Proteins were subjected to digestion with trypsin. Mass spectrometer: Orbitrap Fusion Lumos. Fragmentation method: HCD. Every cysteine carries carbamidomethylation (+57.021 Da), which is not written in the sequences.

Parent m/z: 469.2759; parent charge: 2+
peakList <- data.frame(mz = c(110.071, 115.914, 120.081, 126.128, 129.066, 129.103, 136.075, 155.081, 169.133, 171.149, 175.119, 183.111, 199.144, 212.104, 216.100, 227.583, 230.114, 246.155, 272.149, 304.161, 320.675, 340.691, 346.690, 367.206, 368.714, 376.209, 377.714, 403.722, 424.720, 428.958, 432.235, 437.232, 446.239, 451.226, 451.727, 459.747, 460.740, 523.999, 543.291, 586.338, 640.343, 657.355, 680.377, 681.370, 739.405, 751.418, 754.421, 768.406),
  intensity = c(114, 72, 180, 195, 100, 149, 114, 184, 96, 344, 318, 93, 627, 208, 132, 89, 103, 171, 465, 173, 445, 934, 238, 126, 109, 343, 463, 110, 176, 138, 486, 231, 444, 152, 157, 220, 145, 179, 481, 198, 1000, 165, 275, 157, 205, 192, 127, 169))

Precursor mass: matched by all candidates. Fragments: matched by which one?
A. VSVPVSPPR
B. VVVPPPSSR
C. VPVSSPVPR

Answer: B
b and y ions matched in the spectrum: 1 for A, 8 for B and 1 for C.

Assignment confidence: 98%
Peak identities:
a2: 171.15
y1: 175.12
b2: 199.14
y5 2+: 272.15
y6 2+: 320.68
y4: 446.24
y5: 543.29
y6: 640.34
y7: 739.41